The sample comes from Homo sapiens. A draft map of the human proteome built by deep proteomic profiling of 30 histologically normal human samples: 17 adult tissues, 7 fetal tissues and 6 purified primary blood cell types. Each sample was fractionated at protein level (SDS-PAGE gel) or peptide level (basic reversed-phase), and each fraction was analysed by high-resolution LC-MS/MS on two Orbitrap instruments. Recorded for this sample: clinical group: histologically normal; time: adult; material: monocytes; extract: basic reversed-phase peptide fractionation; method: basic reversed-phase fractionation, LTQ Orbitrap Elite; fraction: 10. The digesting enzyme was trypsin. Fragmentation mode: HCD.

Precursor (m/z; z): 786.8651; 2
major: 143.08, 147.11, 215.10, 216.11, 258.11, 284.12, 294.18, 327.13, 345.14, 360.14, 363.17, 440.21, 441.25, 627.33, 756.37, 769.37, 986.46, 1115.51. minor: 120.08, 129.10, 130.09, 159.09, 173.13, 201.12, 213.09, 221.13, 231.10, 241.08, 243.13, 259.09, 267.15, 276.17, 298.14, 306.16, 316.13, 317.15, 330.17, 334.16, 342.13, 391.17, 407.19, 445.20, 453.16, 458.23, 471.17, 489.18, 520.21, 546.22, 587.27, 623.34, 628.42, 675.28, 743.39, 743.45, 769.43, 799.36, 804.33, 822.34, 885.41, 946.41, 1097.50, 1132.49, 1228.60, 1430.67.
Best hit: [Carbamyl]-VDSLETEEWFFK (very strong, 99%)
Chemical formula: C73H101N15O24 | Calculated mass: 1571.7144 Da | Cleavages seen: 11 of 11 | Measured neutral mass: 1571.716 Da
Matched peaks: 327.13 b3-H2O, 258.11 b2, 143.08 b1, 441.25 y3, 294.18 y2, 345.14 b3, 627.33 y4, 1115.51 y8, 986.46 y7, 440.21 b4-H2O, 147.11 y1, 756.37 y5, 360.14 internal ETE, 173.13 internal SL-CO, 1097.50 y8-H2O, 159.09 imm(W), 317.15 a3, 231.10 internal ET, 130.09 y1-NH3, 129.10 y1-H2O, 259.09 internal EE, 489.18 internal ETEE, 885.41 y6, 334.16 internal WF, 306.16 internal WF-CO, 316.13 internal EW, 546.22 internal TEEW, 445.20 internal DSLE, 120.08 imm(F), 243.13 internal LE, 213.09 internal ET-H2O, 1132.49 b9, 276.17 y2-H2O, 330.17 internal SLE, 201.12 internal SL, 587.27 b5, 458.23 b4, 799.36 b7-H2O, 241.08 internal EE-H2O, 342.13 internal ETE-H2O